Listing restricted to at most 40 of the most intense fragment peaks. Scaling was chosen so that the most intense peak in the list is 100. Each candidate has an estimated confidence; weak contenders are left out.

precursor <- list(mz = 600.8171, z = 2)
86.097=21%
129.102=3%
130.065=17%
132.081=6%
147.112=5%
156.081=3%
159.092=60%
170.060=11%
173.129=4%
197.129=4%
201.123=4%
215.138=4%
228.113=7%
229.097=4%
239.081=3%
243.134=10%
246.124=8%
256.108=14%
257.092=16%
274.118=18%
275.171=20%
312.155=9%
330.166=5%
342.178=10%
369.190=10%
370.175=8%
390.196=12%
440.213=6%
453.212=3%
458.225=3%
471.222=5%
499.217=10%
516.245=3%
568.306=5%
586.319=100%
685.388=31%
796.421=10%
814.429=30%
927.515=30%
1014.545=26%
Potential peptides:
* WSIEVPVDGAK [99%]
PTMs: none
Formula: C55H85N13O17
Calculated monoisotopic mass: 1199.6186 Da
Bond coverage: 8 of 10
Source protein: Alpha-galactosidase (SMACR_05810, A0A8S8ZLT1)
Termini: one end was not made by the enzyme
Residues whose order the peaks leave open: P6-V7, G9-A10
Peak annotations: 86.097 immonium L/I, 129.102 y1-H2O, 147.112 y1, 159.092 immonium W, 197.129 internal VP, 201.123 y2-NH3, 215.138 internal IE-CO, 243.134 internal IE, 246.124 a2, 256.108 b2-H2O, 274.118 b2, 275.171 y3, 312.155 internal PVD, 330.166 internal SIE, 369.190 b3-H2O, 390.196 y4, 440.213 internal PVDGA, 516.245 b4, 568.306 y6-H2O, 586.319 y6, 685.388 y7, 796.421 y8-H2O, 814.429 y8, 927.515 y9, 1014.545 y10

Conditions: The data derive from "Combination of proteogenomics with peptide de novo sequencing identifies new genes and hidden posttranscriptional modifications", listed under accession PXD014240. Species sampled: Sordaria macrospora. Experimental condition: strain: R19027 (wild type); genotype: wild type; genome: PRJNA391581; material: mycelium; time: 7 days; medium: BMM liquid medium; method: trypsin digestion, pH 8. Peptides were produced with trypsin as the protease.